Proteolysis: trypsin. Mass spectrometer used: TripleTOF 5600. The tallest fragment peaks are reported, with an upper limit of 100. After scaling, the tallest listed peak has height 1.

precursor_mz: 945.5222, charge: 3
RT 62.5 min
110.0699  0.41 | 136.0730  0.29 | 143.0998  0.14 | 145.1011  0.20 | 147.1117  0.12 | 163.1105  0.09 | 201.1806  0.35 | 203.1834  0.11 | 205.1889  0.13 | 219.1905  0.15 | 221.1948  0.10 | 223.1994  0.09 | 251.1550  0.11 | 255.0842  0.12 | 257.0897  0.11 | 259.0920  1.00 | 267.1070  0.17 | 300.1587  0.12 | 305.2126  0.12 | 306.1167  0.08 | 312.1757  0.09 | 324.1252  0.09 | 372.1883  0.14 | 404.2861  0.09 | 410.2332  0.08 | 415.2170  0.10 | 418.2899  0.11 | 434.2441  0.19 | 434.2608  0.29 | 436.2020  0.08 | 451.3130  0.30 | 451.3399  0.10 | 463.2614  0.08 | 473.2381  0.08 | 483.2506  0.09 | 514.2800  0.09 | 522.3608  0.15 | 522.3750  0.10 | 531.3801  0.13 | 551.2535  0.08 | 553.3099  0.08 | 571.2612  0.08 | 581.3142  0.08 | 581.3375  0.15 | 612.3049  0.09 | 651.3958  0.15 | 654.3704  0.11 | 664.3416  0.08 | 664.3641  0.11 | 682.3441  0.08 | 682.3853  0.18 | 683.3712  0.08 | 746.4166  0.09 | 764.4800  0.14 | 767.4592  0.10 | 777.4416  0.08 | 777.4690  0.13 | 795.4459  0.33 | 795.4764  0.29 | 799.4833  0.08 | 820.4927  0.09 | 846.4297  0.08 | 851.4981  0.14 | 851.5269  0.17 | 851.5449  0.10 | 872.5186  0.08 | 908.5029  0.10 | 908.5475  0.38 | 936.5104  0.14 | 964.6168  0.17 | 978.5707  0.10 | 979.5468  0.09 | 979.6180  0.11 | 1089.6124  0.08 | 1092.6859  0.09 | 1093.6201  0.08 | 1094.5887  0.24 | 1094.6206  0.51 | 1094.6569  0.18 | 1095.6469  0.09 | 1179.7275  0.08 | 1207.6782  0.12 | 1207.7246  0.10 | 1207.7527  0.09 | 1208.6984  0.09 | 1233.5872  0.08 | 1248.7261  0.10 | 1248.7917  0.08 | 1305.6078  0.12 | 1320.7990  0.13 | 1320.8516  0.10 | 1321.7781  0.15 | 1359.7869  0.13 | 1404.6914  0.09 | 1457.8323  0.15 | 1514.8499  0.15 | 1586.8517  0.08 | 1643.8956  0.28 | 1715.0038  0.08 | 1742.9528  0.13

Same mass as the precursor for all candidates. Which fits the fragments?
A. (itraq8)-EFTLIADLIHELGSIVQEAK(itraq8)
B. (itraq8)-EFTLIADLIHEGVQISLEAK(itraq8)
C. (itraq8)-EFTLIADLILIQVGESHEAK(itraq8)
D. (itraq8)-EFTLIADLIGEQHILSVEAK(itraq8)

(B)
Match counts for b and y ions: 13 for A, 18 for B, 10 for C and 11 for D.

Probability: 0.99
Ion assignments:
ion	m/z
imm. H	110.0699
b(5)	908.5475
b(4)	795.4459
y(1)	451.3130
b(1)	434.2608
b(12)	1643.8956
b(7)	1094.5887
y(5)	851.5269
y(6)	964.6168
y(2)	522.3608
b(10)	1457.8323
y(3)	651.3958
y(11)	1514.8499
y(4)	764.4800
b(13)	1742.9528
y(10)-H2O	1359.7869
b(8)	1207.6782
intact tag	305.2126
b(3)-H2O	664.3641
a(3)	654.3704
y(9)	1248.7261
a(4)	767.4592
b(2)	581.3142
b(4)-H2O	777.4416
b(11)	1586.8517